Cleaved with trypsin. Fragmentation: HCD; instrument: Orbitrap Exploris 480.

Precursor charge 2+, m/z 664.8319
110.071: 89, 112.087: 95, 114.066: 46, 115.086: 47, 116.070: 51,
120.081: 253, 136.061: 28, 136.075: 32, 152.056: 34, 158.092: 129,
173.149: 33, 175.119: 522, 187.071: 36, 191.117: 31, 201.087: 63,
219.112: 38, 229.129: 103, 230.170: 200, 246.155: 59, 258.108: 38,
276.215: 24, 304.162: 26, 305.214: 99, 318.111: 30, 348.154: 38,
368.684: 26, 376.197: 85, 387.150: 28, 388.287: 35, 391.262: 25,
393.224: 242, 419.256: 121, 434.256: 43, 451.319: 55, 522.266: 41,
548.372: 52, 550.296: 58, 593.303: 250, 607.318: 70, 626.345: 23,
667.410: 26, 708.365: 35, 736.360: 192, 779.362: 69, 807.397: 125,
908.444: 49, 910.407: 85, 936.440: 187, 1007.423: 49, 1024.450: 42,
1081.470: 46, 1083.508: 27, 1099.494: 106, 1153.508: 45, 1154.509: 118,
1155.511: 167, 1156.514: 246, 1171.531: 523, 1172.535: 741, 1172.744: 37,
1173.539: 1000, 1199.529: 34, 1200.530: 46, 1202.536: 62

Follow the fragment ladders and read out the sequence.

From precursor m/z 664.8319 and charge 2+, the neutral mass comes to 1327.649 Da.

y ladder from the C-terminus, baseline water + proton = 19.018:
y1 175.119: +156.101 = R
y2 246.155: +71.036 = A
y3 393.224: +147.069 = F
y4 522.266: +129.042 = E
y5 593.303: +71.037 = A
y7 779.362: +186.059 = a gap that fits A + D, or E + G (order open)
y8 910.407: +131.045 = M
Going from the last y ion to the whole peptide (MH+): 418.25 = N with the terminal +304.21

From the N-terminus, the b series, with one proton (1.007) as its origin:
b1 419.256: +418.249 = N with the terminal +304.21
b2 550.296: +131.040 = M
b3 607.318: +57.022 = G
b4 736.360: +129.042 = E
b5 807.397: +71.037 = A
b6 936.440: +129.043 = E
b7 1083.508: +147.068 = F
MH+ minus water minus the last b ion: 227.14 = a gap that fits A + R, or L/I + N, or Q + V (order open)

Spectrum assigned to (+304.21)-NMGEAEFAR (calc. 1327.652 Da).

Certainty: firm
Ion assignments:
175.119 → y1+
246.155 → y2+
393.224 → y3+
522.266 → y4+
593.303 → y5+
779.362 → y7+
910.407 → y8+
419.256 → b1+
550.296 → b2+
607.318 → b3+
736.360 → b4+
807.397 → b5+
936.440 → b6+
1083.508 → b7+
158.092 → y1-NH3+
229.129 → y2-NH3+
376.197 → y3-NH3+
391.262 → a1+
708.365 → a4+
908.444 → a6+
258.108 → internal GEA
318.111 → internal MGE
348.154 → internal AEF
387.150 → internal GEAE
112.087 → immonium R-NH3
120.081 → immonium F
305.214 → cleaved tag